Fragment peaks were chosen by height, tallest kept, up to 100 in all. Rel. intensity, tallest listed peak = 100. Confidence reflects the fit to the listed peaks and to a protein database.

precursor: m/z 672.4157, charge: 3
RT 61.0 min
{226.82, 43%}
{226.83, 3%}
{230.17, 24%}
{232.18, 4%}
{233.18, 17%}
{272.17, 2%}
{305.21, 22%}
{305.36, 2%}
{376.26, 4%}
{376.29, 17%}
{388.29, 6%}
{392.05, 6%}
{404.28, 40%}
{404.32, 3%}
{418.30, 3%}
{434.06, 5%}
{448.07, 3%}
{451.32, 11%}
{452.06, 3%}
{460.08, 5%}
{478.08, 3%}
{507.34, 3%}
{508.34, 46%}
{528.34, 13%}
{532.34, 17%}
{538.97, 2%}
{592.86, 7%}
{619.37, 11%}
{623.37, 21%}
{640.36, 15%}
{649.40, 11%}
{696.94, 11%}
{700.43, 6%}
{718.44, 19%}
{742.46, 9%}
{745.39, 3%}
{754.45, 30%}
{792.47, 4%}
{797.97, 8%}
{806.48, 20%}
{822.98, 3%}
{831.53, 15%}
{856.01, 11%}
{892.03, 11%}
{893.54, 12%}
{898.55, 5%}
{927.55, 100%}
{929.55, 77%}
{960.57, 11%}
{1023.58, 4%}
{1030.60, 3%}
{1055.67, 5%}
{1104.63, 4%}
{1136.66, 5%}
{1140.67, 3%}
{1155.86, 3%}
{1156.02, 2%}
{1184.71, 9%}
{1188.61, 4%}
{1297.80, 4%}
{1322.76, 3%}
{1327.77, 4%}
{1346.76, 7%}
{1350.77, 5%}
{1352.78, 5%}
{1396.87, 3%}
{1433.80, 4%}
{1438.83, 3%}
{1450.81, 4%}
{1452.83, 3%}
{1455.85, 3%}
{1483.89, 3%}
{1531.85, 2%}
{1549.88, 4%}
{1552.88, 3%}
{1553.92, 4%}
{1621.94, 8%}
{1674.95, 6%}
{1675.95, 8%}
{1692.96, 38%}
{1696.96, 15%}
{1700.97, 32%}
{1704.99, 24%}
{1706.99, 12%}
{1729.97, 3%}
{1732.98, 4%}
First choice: [+304.2071]-VQSVLEK[+304.2071]DGK[+304.2071]
Assignment confidence: confident
Theoretical neutral mass: 2014.2244 Da; Error: +0.4 ppm; Bond coverage: 9 of 9; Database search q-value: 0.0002; Source protein: Biopterin-dependent aromatic amino acid hydroxylase family profile domain-containing protein (Bd3537, Q6MHK4); Species: Bdellovibrio bacteriovorus; Residues the ladder does not order: none
Peak annotations: 305.21: cleaved tag, 376.29: a(1), 404.28: b(1), 451.32: y(1), 508.34: y(2), 528.34: y(4)(2+), 532.34: b(2), 592.86: y(5)(2+), 619.37: b(3), 623.37: y(3), 649.40: y(6)(2+), 696.94: b(7)(2+), 700.43: b(4)-H2O, 718.44: b(4), 742.46: y(8)(2+), 754.45: b(8)(2+), 797.97: y(9)-NH3(2+), 806.48: y(9)(2+), 831.53: b(5), 960.57: b(6), 1055.67: y(4), 1184.71: y(5), 1297.80: y(6), 1396.87: y(7), 1483.89: y(8)

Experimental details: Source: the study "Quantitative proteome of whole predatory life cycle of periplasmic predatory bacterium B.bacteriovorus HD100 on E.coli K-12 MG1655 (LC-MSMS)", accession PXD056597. Derived from Bdellovibrio bacteriovorus HD100. Recorded for this sample: strain: HD100 and K-12 MG1655; material: cell pellet; genotype: wild type; medium: Ca/HEPES buffer. Proteins were subjected to digestion with trypsin. The instrument was Orbitrap Fusion Lumos.